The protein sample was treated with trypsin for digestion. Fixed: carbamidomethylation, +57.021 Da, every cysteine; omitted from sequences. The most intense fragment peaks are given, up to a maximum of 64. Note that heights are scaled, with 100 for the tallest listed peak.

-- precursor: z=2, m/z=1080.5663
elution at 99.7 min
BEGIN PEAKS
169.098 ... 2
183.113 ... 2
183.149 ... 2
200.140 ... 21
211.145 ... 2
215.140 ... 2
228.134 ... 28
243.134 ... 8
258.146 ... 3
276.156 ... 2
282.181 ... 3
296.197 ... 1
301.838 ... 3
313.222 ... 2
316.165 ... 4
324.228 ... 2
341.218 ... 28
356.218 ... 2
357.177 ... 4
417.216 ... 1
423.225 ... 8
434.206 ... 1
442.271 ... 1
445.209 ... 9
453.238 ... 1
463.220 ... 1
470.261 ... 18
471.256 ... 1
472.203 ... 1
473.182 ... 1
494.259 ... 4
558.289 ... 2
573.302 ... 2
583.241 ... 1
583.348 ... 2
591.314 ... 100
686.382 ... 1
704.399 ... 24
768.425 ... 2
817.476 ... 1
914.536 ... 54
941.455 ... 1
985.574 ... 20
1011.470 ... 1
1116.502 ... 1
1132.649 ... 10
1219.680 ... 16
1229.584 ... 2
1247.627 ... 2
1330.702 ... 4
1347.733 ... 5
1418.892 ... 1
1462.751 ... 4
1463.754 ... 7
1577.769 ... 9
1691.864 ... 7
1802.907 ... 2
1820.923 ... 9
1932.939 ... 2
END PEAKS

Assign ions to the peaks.
y2 +EK at 276.156, y3 +F at 423.225, y4 +A at 494.259, y5 +P at 591.314, y6 +L at 704.399, y7 +I at 817.476, y8 +P at 914.536, y9 +A at 985.574, y10 +F at 1132.649, y11 +S at 1219.680, y12 +Q at 1347.733, y13 +D at 1462.751, y14 +D at 1577.769, b2 +NL at 228.134, b3 +I at 341.218, b4 +E at 470.261, b5 +L at 583.348, b8 +DDQ at 941.455, y2-H2O at 258.146, y5-H2O at 573.302, y6-H2O at 686.382, y12-NH3 at 1330.702, y16-NH3 at 1802.907, b4-NH3 at 453.238, b9-NH3 at 1011.470, b11-NH3 at 1229.584, a2 at 200.140, a3 at 313.222, AP internal at 169.098, PI-CO internal at 183.149, PI internal at 211.145, IE-CO internal at 215.140, IE internal at 243.134, API internal at 282.181, FAP internal at 316.165, PIL internal at 324.228, LIE internal at 356.218, QSFA internal at 434.206, PAFE internal at 445.209, LDDQ internal at 472.203, y13 isotope at 1463.754

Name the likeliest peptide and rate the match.
NLIELDDQSFAPILPAFEK (prob. 0.99)